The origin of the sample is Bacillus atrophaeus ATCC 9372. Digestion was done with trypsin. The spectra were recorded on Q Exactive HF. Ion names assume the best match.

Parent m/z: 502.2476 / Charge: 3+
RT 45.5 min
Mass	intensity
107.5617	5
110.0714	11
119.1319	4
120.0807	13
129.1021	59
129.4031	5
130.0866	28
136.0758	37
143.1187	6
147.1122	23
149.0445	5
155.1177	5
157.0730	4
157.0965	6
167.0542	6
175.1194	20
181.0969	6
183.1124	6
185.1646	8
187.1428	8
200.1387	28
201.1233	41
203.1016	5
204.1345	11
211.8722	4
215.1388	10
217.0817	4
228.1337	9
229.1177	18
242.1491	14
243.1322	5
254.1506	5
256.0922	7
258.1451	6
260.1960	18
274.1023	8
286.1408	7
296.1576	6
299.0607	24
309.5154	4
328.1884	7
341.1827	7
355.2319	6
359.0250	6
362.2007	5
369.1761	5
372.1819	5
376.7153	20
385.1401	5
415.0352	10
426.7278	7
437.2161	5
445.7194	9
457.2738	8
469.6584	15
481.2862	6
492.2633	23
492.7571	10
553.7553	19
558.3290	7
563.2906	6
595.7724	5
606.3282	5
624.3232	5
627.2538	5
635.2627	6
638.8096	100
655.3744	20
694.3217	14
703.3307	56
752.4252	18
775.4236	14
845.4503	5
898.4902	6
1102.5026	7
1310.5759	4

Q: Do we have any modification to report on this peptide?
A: No, there is none to report.

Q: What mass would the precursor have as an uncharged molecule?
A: The calculation (m/z − 1.00728) × 3 returns 1503.721 Da.

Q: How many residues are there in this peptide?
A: The peptide has 13 residues.

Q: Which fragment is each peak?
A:
* 175.1194 = y1 +R
* 635.2627 = y5
* 445.7194 = y7 2+ +VR
* 553.7553 = y9 2+ +SE
* 638.8096 = y11 2+ +GI
* 703.3307 = y12 2+ +E
* 229.1177 = b2 +VE
* 286.1408 = b3 +G
* 694.3217 = y12-H2O 2+
* 426.7278 = b8-H2O 2+
* 201.1233 = a2
* 258.1451 = a3

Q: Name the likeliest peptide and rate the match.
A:
1. VEGISEVRDETDR	very high, 99%

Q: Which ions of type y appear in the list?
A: y1, y5, y7, y9, y11 and y12.

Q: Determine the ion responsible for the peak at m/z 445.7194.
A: m/z 445.7194 is due to y7 2+, that is, the last 7 residues (VRDETDR), charge 2+.

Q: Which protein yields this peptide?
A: DNA topoisomerase 4 subunit A (parC, A0ABN3ZB44), residues 284 to 296.

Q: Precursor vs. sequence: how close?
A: Compared with the calculated m/z (502.2461), the error amounts to +3.0 ppm.